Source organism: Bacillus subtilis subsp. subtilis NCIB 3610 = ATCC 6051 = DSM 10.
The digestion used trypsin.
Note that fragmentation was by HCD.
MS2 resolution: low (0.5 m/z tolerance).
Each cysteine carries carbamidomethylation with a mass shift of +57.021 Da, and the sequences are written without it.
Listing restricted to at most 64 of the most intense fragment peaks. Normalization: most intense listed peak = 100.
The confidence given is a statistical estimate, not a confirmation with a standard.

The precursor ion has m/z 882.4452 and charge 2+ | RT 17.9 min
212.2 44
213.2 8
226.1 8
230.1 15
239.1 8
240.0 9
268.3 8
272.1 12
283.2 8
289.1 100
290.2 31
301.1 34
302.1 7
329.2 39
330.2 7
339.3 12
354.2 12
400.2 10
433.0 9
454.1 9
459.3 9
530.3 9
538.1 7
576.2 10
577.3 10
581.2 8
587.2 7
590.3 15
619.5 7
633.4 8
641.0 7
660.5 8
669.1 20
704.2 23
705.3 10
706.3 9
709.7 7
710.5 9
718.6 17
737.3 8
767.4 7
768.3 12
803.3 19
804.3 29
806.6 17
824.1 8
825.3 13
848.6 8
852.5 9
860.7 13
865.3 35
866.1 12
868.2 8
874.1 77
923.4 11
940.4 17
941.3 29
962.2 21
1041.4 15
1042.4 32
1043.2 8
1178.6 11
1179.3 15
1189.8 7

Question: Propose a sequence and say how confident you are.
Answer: ASAVVGTHTHVQTADNR [99%]

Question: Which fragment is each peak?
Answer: 289.1 = y2 | 576.2 = y5 | 704.2 = y6 | 803.3 = y7 | 940.4 = y8 | 1041.4 = y9 | 1178.6 = y10 | 718.6 = y13++ | 230.1 = b3 | 329.2 = b4 | 272.1 = y2-NH3 | 923.4 = y8-NH3 | 212.2 = b3-H2O | 1042.4 = b11-H2O | 301.1 = a4 | 400.2 = a5 | 1043.2 = b11-H2O iso1

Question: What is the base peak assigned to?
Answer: m/z 289.1 is labelled y2, which refers to the last 2 residues (NR), charge 1+.

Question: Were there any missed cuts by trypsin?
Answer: No, none.

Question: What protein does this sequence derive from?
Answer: 2',3'-cyclic-nucleotide 2'-phosphodiesterase (ymdB, O31775), residues 168 to 184.